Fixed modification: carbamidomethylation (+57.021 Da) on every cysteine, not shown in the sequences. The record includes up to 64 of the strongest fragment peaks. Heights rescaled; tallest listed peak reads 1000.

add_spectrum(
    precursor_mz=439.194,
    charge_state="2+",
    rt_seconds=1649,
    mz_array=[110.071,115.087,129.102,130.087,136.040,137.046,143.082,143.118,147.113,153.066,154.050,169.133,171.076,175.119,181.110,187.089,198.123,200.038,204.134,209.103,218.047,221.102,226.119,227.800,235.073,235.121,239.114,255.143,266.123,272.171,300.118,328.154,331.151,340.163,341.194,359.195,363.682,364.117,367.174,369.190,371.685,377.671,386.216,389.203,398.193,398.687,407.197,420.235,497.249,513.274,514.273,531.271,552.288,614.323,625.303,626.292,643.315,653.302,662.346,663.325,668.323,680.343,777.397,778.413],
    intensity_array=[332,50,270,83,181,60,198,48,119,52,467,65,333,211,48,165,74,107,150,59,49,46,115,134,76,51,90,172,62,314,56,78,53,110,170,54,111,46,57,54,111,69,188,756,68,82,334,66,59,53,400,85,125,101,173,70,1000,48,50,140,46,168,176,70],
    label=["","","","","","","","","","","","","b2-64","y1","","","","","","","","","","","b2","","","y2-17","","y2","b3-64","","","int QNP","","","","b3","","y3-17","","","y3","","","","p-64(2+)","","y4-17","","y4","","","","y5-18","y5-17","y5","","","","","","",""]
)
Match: SM[Oxidation]EQNPR (high)
PTMs: oxidation on M2 | Calculated mass: 876.3760 Da | Share of listed intensity explained: 38% | Bonds covered: 5 of 6 | Protein match: Myb-binding protein 1A (Mybbp1a, Q7TPV4) | Organism: Mus musculus | Neutral mass: 876.373 Da | Order not shown by the fragments: S1-M2

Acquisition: Taxonomy: Mus musculus. Enzyme used for proteolysis: trypsin. Which instrument and fragmentation? Orbitrap Exploris 480 and HCD.